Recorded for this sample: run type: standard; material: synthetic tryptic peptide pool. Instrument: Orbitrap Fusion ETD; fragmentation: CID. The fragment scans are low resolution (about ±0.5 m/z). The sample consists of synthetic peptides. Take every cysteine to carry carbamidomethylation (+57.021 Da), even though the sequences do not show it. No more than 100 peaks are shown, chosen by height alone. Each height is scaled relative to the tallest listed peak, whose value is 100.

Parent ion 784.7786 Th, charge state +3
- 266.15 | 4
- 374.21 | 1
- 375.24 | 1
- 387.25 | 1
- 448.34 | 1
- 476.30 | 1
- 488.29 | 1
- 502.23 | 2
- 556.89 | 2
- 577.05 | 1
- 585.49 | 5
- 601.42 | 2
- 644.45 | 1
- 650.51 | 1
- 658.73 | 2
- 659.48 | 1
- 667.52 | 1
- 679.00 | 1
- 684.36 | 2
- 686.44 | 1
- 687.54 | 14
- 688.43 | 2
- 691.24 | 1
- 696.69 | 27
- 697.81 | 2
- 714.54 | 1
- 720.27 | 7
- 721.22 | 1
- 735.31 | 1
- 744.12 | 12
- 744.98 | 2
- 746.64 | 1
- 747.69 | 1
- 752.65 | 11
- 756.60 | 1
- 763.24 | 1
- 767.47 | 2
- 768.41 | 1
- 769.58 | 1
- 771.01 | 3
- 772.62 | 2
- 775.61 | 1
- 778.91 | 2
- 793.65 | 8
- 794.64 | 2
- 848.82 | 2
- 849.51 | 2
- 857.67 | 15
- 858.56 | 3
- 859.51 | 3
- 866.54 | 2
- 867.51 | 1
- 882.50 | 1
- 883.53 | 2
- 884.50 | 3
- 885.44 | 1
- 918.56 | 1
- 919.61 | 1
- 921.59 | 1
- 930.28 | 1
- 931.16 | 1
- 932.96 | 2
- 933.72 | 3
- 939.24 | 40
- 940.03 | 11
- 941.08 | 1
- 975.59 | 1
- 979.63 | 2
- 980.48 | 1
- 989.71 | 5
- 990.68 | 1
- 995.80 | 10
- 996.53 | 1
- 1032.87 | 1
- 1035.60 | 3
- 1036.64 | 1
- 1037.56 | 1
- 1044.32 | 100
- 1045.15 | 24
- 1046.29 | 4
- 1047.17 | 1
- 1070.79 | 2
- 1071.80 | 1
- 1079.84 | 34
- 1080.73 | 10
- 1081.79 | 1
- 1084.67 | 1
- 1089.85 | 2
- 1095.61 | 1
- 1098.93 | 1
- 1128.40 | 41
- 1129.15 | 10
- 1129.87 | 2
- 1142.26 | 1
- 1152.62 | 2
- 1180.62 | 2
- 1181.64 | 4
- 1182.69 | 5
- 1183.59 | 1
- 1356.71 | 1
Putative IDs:
1) PPAPIYQVLGFGPRSQGVILSR [confident, 99%]
Modifications: none
Matched intensity: 66%
Bonds covered: 12 of 21
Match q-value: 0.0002
Precursor neutral mass: 2351.314 Da
Order not shown by the fragments: G10-F11, P13-I19, L20-R22
Assignments:
556.89: y10^2
585.49: y11^2
687.54: y13^2
744.12: y14^2
793.65: y15^2
857.67: y16^2
939.24: y17^2
995.80: y18^2
1044.32: y19^2
696.69: y19^3
1079.84: y20^2
720.27: y20^3
1128.40: y21^2
752.65: y21^3
266.15: b3
989.71: b19^2
849.51: b8-NH3